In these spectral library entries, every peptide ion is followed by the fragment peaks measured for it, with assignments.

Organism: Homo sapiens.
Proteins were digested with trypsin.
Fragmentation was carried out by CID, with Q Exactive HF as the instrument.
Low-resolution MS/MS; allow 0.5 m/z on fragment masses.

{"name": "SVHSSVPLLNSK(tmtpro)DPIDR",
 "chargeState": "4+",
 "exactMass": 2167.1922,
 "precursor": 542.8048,
 "masses": [276.11, 322.22, 323.21, 347.94, 352.23, 353.27, 354.40, 372.27, 390.31, 395.35, 404.40, 417.20, 446.98, 448.00, 449.02, 451.59, 452.38, 454.85, 460.81, 461.51, 478.37, 492.13, 500.29, 501.21, 502.36, 508.96, 512.78, 517.62, 518.60, 519.37, 521.28, 522.38, 524.62, 525.35, 526.21, 533.95, 551.29, 552.40, 561.43, 567.95, 579.27, 597.31, 615.41, 616.43, 625.03, 625.92, 665.43, 672.99, 680.34, 681.53, 713.48, 763.39, 764.42, 807.40, 808.40, 809.43, 810.37, 920.46, 924.53, 927.50, 928.52, 929.48, 930.57, 938.44],
 "heights": [83, 760, 162, 145, 71, 140, 78, 102, 79, 83, 300, 100, 118, 81, 67, 334, 127, 152, 605, 186, 68, 92, 284, 95, 68, 67, 522, 210, 307, 150, 77, 74, 583, 305, 85, 464, 112, 71, 122, 300, 129, 180, 473, 379, 999, 123, 88, 183, 83, 304, 259, 869, 227, 167, 77, 225, 69, 80, 69, 96, 141, 184, 86, 69],
 "ann": ["", "", "", "b7^2+", "", "", "", "", "", "b8-H2O^2+", "b8^2+", "y8^3+", "", "", "", "", "", "y9^3+", "b9^2+", "", "", "", "y4", "y4 isotope", "", "b10-H2O^2+", "", "", "", "", "", "", "y11^3+ or y6^2+", "", "", "", "", "", "b11^2+", "y7^2+", "b6-H2O", "b6", "y5", "", "y8^2+", "", "", "", "", "y9^2+", "", "", "", "b8", "b8 isotope", "", "", "b9", "", "", "", "", "", ""]}
Confidence: very strong, 99%

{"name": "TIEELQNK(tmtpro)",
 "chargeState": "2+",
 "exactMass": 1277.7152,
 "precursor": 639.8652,
 "masses": [286.13, 320.27, 357.13, 358.13, 388.26, 451.31, 452.32, 455.22, 470.19, 471.22, 473.26, 497.09, 502.99, 508.31, 523.65, 532.79, 543.62, 548.30, 557.66, 558.32, 564.38, 565.35, 566.34, 567.38, 568.30, 584.42, 585.37, 586.31, 587.33, 603.02, 604.62, 606.95, 607.93, 609.26, 613.42, 614.19, 617.23, 618.21, 621.60, 622.49, 630.79, 631.42, 676.34, 693.41, 694.41, 695.40, 696.37, 697.27, 713.35, 714.29, 715.32, 792.46, 806.49, 808.46, 809.41, 810.35, 811.31, 828.39, 887.40, 922.50, 935.52, 993.53, 1015.51, 1114.60],
 "heights": [74, 57, 197, 119, 61, 657, 149, 64, 108, 87, 134, 69, 72, 70, 65, 228, 56, 123, 162, 127, 90, 999, 301, 105, 177, 77, 65, 271, 62, 78, 111, 106, 236, 79, 210, 75, 84, 58, 134, 490, 378, 838, 81, 499, 166, 96, 131, 58, 92, 422, 78, 56, 177, 198, 314, 225, 102, 194, 60, 79, 96, 76, 60, 66],
 "ann": ["", "", "", "", "", "y1", "y1 isotope", "b4-H2O", "", "", "b4", "", "", "", "", "y6^2+", "", "y2-NH3", "", "a5", "", "y2", "y2 isotope", "", "b5-H2O", "", "", "b5", "b5 isotope", "", "", "", "", "", "", "", "", "", "", "", "precursor-H2O^2+", "", "y3-NH3", "y3", "y3 isotope", "", "b6-H2O", "", "", "b6", "b6 isotope", "", "y4", "", "", "", "", "b7", "", "", "y5", "", "", ""]}
Confidence: very strong, 99%